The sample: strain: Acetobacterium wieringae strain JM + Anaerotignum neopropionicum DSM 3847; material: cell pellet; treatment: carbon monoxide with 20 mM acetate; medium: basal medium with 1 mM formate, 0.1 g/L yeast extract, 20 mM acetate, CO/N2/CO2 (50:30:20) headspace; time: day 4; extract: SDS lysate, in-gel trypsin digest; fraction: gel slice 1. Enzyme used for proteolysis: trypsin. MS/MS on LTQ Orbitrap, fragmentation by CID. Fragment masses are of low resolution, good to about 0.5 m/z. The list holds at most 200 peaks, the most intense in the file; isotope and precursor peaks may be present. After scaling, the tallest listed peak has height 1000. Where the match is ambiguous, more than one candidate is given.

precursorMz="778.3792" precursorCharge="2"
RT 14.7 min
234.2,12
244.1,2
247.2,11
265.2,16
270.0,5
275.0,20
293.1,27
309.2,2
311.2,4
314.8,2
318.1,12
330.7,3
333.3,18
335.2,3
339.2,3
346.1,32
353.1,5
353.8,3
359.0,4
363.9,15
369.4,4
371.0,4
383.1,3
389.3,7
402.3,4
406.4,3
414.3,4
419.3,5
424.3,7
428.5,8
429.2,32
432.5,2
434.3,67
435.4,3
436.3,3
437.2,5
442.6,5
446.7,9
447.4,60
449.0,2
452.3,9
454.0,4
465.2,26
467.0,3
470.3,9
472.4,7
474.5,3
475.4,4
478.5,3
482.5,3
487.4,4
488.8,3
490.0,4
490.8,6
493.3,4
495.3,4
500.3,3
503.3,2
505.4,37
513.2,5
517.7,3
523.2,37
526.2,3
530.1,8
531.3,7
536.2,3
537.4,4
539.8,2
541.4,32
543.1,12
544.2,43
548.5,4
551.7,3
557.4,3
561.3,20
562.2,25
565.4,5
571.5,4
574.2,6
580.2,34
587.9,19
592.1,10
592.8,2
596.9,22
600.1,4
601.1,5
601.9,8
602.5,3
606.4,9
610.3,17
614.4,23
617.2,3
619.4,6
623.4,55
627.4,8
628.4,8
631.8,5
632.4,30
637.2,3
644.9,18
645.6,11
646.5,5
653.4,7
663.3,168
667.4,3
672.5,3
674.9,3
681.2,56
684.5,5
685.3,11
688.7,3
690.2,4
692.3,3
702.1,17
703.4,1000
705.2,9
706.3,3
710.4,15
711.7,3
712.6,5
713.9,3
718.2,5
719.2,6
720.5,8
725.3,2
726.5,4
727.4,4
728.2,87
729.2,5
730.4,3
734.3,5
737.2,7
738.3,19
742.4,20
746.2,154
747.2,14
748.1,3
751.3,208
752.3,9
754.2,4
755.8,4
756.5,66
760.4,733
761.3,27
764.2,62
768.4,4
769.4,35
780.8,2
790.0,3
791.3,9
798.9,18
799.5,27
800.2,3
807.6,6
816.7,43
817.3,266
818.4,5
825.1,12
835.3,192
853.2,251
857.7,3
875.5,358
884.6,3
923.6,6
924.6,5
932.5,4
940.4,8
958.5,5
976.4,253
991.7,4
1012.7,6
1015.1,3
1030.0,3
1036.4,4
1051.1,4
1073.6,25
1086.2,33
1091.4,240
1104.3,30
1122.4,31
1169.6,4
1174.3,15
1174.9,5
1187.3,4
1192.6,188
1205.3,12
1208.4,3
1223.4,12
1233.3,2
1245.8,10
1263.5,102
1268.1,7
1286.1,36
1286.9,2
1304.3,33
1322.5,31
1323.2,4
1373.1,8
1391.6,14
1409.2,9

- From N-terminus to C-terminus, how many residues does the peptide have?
  Its length is 15 residues.

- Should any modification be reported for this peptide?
  No, nothing to report.

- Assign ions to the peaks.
  y4 (434.3), y5 (505.4), y7 (703.4), y9 (875.5), y10 (976.4), y11 (1091.4), y12 (1192.6), y12++ (596.9), y13 (1263.5), y13++ (632.4), b2 (293.1), b4 (465.2), b5 (580.2), b6 (681.2), b8 (853.2), b11 (1122.4), b13 (1322.5), y8-H2O (756.5), y11-H2O (1073.6), b3-H2O (346.1), b5-H2O (562.2), b6-H2O (663.3), b7-H2O (764.2), b8-H2O (835.3), prec-H2O++ (769.4), y4 iso1 (435.4)

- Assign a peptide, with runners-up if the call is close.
  EYATDTTAPTATVSK
Match confidence: high, 99%

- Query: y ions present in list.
  y4, y5, y7, y9, y10, y11, y12 and y13.

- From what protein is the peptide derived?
  Clostridial hydrophobic W (FXB42_07820, A0A5D0WNU2, Acetobacterium wieringae), residues 436 to 450.

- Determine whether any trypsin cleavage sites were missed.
  No.